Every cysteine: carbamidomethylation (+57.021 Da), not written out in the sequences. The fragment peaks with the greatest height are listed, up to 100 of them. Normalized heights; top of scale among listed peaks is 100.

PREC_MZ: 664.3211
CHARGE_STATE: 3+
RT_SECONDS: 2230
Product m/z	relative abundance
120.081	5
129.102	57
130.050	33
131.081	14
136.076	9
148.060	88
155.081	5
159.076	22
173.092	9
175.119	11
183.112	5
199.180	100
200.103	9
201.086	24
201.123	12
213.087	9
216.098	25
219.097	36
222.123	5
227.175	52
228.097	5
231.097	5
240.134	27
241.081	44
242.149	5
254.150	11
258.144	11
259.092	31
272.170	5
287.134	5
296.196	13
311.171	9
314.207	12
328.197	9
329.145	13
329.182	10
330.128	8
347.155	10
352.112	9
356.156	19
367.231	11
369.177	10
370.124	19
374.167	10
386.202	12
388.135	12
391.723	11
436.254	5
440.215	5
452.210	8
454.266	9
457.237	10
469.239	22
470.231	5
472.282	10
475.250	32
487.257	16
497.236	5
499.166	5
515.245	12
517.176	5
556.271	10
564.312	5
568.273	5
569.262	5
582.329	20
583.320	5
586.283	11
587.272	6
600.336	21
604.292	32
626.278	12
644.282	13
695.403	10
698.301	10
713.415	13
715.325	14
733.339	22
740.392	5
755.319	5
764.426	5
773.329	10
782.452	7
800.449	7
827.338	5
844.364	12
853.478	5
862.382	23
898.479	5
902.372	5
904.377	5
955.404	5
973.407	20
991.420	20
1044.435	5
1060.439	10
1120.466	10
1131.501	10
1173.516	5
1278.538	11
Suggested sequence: LLSASQLSAEEEEEKQAE (prob. 99%)
Chemical formula: C82H135N21O36 | Mass error: +1.8 ppm | Intensity explained: 72% | Bond coverage: 15 of 17 | Protein match: Homeobox protein Hox-B6 (HOXB6, P17509) | Protein's organism: Homo sapiens | Observed mass: 1989.941 Da | Residues whose order the peaks leave open: A4-S5
Fragment matches:
ion	m/z
a2+	199.180
y1+	148.060
b2+	227.175
int(EE-H2O)	241.081
y2+	219.097
y1-H2O+	130.050
y4+	475.250
y5+	604.292
int(EE)	259.092
int(EK-H2O)	240.134
int(SQ)	216.098
y2-H2O+	201.086
y7+	862.382
y6+	733.339
int(SA)	159.076
b6+	600.336
b6-H2O+	582.329
y8+	991.420
y8-H2O+	973.407
int(EEE-H2O)	370.124
int(SA-CO)	131.081
y6-H2O+	715.325
y3-H2O+	329.145
b3-H2O+	296.196
b7+	713.415
int(EEE)	388.135
int(EEKQ)	515.245
int(EKQ)	386.202
y7-H2O+	844.364
b3+	314.207
int(LS)	201.123
y11+	1278.538
b4-H2O+	367.231
int(EK)	258.144
y5-H2O+	586.283
int(SQL)	329.182
b7-H2O+	695.403
y4-H2O+	457.237
y3+	347.155
int(SASQ)	374.167
b5+	472.282
y9+	1120.466
int(KQA)	328.197
int(SQL-H2O)	311.171
b5-H2O+	454.266
int(QA)	200.103
y3-NH3+	330.128
b8+	800.449
y5-NH3+	587.272
int(EE-CO)	231.097
b9-H2O+	853.478
int(EEEE)	517.176
int(QL)	242.149
int(LS-H2O)	183.112
int(ASQ)	287.134

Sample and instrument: The sample analysed here came from Homo sapiens. Fragmentation by HCD.